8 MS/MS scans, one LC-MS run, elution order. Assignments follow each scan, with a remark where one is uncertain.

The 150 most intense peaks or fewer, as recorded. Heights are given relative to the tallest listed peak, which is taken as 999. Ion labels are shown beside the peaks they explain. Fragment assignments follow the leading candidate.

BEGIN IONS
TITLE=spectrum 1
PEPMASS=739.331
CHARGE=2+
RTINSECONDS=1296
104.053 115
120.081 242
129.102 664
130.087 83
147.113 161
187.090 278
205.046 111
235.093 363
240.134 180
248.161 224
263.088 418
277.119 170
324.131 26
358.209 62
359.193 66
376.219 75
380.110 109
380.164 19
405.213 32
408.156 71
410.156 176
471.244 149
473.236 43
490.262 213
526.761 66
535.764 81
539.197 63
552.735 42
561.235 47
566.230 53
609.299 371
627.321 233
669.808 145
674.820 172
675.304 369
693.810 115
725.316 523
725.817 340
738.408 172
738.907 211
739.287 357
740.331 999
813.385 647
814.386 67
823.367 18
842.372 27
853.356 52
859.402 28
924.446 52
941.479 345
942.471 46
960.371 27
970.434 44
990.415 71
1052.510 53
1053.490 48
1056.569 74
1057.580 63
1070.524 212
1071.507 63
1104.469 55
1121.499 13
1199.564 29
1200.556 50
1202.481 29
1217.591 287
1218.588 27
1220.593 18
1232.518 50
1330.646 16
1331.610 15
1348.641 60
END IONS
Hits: unidentified

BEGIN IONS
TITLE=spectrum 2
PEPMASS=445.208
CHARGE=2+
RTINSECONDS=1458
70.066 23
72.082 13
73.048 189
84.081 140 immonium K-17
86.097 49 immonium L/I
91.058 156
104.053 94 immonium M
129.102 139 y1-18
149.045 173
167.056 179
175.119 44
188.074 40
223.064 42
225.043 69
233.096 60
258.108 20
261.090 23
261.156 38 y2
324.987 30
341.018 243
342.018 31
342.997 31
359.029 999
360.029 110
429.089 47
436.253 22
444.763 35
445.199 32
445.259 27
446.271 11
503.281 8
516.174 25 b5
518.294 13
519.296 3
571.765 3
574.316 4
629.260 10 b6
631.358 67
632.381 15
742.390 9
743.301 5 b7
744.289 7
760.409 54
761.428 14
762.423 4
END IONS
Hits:
#1 M(+15.99)EGAE(-18.01)INK | 20%
#2 M(+15.99)E(-18.01)GAEINK | 15%
Too few site-determining ions to place the modification firmly.

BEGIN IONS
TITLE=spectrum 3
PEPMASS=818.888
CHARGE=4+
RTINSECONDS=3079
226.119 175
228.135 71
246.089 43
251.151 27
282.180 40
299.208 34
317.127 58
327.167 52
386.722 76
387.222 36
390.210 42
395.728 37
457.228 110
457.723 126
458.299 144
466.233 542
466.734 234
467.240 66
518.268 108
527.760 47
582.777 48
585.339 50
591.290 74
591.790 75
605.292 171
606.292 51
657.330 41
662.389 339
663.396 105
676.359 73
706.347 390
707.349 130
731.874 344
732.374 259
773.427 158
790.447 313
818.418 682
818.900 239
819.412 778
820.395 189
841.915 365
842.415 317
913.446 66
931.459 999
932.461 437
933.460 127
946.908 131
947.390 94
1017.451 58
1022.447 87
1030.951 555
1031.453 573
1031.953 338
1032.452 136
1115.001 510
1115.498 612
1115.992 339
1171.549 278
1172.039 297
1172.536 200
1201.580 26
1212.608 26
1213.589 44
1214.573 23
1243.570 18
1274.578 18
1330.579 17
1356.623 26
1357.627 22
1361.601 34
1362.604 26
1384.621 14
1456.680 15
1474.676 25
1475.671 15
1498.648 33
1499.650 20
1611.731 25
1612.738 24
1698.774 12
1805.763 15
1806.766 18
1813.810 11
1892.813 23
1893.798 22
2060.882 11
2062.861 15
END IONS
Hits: not identified

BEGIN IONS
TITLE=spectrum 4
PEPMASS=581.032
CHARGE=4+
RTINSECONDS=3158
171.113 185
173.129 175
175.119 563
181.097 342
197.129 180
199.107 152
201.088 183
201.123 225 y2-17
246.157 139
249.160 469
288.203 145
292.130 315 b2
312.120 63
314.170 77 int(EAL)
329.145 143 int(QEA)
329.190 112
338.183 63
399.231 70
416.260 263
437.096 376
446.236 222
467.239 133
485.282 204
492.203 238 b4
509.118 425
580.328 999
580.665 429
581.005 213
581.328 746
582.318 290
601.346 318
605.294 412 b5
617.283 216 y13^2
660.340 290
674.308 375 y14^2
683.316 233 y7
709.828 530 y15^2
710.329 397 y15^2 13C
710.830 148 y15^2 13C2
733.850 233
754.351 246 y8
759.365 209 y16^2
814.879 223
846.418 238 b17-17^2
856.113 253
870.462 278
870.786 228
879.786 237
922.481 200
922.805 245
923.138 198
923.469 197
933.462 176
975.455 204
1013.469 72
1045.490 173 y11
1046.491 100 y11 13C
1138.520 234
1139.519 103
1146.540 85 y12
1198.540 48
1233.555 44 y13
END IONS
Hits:
#1 YQEALPTVANSTGPHAASCFGAK picked at isotope +1 | 99%

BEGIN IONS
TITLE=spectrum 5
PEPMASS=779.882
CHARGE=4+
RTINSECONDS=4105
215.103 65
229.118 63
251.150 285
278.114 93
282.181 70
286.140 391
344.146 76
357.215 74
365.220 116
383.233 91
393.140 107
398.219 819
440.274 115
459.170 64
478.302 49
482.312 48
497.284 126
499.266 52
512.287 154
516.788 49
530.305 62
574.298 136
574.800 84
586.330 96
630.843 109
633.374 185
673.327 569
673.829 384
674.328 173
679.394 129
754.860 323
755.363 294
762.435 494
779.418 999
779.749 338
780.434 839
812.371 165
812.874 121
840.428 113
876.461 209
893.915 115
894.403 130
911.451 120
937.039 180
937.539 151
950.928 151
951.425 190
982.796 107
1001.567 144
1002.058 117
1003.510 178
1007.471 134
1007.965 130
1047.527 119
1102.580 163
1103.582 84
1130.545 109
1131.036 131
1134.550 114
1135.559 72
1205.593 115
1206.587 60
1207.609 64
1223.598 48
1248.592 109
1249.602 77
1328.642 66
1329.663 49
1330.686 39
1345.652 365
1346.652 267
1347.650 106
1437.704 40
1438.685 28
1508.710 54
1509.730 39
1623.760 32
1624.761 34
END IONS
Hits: no reliable match

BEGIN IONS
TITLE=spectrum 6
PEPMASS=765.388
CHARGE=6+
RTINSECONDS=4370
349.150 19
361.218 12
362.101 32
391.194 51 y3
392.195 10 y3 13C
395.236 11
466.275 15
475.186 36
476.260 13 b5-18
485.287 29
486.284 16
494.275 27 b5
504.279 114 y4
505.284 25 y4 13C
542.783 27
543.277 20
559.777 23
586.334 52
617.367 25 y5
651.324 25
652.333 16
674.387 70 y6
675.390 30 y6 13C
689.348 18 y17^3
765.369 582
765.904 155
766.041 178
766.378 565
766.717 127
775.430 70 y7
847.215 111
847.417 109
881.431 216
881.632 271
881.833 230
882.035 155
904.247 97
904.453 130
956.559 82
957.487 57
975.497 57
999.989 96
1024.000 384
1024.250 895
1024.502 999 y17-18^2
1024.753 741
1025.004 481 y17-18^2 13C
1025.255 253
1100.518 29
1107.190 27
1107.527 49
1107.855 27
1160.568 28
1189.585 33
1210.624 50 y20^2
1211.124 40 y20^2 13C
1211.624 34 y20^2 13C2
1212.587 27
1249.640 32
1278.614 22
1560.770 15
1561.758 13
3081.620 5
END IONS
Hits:
#1 ALATHPGISFYEEPRERPDLQLQDRYEEIDLETGILESR picked at isotope +1 | 60%

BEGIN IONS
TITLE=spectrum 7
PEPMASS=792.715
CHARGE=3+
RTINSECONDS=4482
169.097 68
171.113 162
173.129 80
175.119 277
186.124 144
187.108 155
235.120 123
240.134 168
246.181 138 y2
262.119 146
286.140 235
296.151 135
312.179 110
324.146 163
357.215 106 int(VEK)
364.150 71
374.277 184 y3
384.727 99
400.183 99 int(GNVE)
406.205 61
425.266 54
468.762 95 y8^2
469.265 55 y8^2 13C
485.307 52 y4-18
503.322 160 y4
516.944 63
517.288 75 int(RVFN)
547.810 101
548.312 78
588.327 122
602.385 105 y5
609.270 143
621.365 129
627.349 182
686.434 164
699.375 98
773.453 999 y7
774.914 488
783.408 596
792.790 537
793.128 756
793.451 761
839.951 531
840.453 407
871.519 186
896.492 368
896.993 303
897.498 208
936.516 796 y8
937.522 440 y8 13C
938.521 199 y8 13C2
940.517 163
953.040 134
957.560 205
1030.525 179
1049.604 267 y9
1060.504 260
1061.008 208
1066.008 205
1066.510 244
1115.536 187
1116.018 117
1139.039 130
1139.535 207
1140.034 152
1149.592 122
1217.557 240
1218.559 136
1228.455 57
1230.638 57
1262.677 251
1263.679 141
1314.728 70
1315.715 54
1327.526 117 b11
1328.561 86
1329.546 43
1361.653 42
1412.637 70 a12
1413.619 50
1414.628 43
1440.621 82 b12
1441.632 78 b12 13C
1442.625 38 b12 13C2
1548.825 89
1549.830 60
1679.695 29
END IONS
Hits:
#1 M(+15.99)NCD(-18.01)RVFNVFCLYGNVEKVK | 35%

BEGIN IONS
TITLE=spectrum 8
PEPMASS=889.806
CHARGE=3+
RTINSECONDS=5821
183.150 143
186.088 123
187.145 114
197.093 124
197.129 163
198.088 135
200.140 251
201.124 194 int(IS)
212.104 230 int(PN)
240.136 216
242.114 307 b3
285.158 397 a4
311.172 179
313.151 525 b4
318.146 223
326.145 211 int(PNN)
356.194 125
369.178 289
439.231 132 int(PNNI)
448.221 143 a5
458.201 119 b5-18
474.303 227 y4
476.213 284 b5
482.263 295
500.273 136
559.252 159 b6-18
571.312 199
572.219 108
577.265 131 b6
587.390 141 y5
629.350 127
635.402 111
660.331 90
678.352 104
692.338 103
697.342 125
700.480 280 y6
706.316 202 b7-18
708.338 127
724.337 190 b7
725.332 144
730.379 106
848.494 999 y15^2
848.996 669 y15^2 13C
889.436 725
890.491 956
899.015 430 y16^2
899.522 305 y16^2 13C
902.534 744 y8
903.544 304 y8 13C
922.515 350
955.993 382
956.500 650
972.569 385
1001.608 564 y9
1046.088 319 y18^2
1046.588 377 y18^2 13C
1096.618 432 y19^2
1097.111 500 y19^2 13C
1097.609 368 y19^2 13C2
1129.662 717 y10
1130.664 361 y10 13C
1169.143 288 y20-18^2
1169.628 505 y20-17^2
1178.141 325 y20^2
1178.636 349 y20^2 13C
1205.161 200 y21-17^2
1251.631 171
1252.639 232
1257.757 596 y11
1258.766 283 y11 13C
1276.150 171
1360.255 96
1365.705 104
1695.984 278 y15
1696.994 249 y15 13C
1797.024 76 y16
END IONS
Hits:
#1 T(-18.01)GTAYTFFTPNNIKQVSDLISVLR | 45%
#2 TGT(-18.01)AYTFFTPNNIKQVSDLISVLR | 40%
Too few site-determining ions to place the modification firmly.

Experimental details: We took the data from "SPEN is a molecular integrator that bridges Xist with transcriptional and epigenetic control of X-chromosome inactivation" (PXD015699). Sample species: Mus musculus. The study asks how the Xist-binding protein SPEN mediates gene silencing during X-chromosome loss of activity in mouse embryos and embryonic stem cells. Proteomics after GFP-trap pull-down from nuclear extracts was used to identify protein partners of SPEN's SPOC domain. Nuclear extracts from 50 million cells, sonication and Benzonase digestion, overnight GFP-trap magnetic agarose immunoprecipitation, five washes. Experimental condition: material: nuclear extract; extract: GFP-trap immunoprecipitate. Cleaved with trypsin. Acquired on Q Exactive HF-X with HCD.